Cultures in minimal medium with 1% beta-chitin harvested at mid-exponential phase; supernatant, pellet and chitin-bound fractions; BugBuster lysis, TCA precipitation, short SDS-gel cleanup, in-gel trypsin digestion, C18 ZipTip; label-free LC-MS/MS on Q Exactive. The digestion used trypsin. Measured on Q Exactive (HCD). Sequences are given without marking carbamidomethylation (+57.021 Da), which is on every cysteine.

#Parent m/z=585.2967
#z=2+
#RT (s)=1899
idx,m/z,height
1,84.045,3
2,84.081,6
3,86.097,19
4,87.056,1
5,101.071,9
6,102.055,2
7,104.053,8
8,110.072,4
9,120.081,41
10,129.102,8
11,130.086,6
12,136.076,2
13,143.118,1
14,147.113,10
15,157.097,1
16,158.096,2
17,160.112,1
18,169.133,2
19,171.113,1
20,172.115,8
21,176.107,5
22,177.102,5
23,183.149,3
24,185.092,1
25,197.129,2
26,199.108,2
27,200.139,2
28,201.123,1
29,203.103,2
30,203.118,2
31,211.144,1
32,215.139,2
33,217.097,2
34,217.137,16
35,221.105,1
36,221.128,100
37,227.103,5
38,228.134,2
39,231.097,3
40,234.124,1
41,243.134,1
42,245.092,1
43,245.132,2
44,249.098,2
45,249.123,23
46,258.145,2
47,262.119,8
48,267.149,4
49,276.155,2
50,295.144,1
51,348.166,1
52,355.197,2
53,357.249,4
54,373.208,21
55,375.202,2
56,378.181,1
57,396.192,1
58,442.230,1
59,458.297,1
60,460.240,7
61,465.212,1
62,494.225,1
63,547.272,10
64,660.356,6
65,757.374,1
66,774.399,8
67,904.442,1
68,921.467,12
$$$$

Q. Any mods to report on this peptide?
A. None.

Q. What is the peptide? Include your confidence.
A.
1. TFFNLSSPEK (prob. 0.99)

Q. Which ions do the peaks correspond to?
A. 221.13 is a2, 120.08 is immonium F, 249.12 is b2, 373.21 is y3, 86.10 is immonium L/I, 921.47 is y8, 147.11 is y1, 547.27 is y5, 262.12 is FN internal, 774.40 is y7, 129.10 is y1-H2O, 460.24 is y4, 84.08 is immonium K-NH3, 660.36 is y6, 130.09 is y1-NH3, 227.10 is PE internal, 267.15 is FF-CO internal, 84.05 is immonium E-H2O, 228.13 is NL internal, 199.11 is PE-CO internal, 276.16 is y2, 355.20 is y3-H2O, 102.06 is immonium E, 258.15 is y2-H2O, 375.20 is FNL internal, 200.14 is NL-CO internal, 185.09 is SP internal, 757.37 is y7-NH3, 442.23 is y4-H2O, 157.10 is SP-CO internal, 295.14 is FF internal, 234.12 is FN-CO internal, 904.44 is y8-NH3, 87.06 is immonium N, 396.19 is b3, 201.12 is LS internal, 378.18 is b3-H2O

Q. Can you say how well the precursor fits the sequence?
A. m/z (calc) = 585.2955; error = +2.1 ppm.